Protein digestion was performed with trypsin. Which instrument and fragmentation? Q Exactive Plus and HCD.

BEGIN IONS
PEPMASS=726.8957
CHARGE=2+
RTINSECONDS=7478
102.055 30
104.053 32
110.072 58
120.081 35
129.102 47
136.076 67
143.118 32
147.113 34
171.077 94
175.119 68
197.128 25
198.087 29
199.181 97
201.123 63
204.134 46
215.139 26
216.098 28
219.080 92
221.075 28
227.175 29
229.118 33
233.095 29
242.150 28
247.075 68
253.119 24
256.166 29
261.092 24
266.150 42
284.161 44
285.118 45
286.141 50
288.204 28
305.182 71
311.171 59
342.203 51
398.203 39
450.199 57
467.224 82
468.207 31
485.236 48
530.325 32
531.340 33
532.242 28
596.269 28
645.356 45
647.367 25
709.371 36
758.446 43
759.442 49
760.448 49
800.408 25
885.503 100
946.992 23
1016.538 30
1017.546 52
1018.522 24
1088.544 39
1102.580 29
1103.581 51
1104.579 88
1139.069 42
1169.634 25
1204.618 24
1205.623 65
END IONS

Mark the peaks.
immonium E = 102.055, immonium H = 110.072, immonium F = 120.081, y1-H2O = 129.102, y1 = 147.113, b1 = 171.077, y2 = 204.134, a2 = 256.166, b2-H2O = 266.150, b2 = 284.161, y3 = 305.182, y8 = 885.503, y10 = 1169.634

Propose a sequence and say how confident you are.
(+42.01)-QLFHPEQLITGK
Chance of being right: 90%

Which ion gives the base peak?
m/z: 885.503 | Ion: y8 | Description: the last 8 residues (PEQLITGK), charge 1+

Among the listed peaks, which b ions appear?
b1 and b2.

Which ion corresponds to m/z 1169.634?
Identity of m/z 1169.634: y10 - the last 10 residues (FHPEQLITGK), charge 1+.